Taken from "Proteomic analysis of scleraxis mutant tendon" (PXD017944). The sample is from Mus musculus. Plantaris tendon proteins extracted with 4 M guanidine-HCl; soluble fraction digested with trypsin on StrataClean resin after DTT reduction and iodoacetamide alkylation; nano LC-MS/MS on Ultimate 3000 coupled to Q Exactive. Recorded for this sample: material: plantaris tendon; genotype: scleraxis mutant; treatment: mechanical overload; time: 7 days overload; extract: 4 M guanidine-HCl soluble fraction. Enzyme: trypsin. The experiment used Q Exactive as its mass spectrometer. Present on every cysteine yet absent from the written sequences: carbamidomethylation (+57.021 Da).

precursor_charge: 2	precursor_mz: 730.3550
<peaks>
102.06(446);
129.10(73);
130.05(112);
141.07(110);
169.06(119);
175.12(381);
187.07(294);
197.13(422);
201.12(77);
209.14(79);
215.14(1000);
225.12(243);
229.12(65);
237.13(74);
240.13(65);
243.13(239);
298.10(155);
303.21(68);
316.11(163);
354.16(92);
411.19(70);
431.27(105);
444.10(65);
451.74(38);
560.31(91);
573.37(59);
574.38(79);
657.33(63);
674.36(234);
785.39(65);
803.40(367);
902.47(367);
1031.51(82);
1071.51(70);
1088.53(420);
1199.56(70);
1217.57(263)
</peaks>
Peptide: ELEGEVENEQKR
Confidence: 0.99
Mods: none
Calculated monoisotopic mass: 1458.6951 Da
Precursor error: +0.3 ppm
Cleavages seen: 10 of 11
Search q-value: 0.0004
Matched peaks:
m/z 175.12: y1
m/z 303.21: y2
m/z 431.27: y3
m/z 560.31: y4
m/z 674.36: y5
m/z 803.40: y6
m/z 902.47: y7
m/z 451.74: y7^2
m/z 1031.51: y8
m/z 1088.53: y9
m/z 1217.57: y10
m/z 243.13: b2
m/z 657.33: y5-NH3
m/z 785.39: y6-H2O
m/z 1071.51: y9-NH3
m/z 1199.56: y10-H2O
m/z 225.12: b2-H2O
m/z 354.16: b3-H2O
m/z 411.19: b4-H2O
m/z 102.06: a1
m/z 215.14: a2
m/z 169.06: EG-H2O internal
m/z 187.07: EG internal
m/z 201.12: EV-CO internal
m/z 229.12: EV internal
m/z 298.10: EGE-H2O internal
m/z 316.11: EGE internal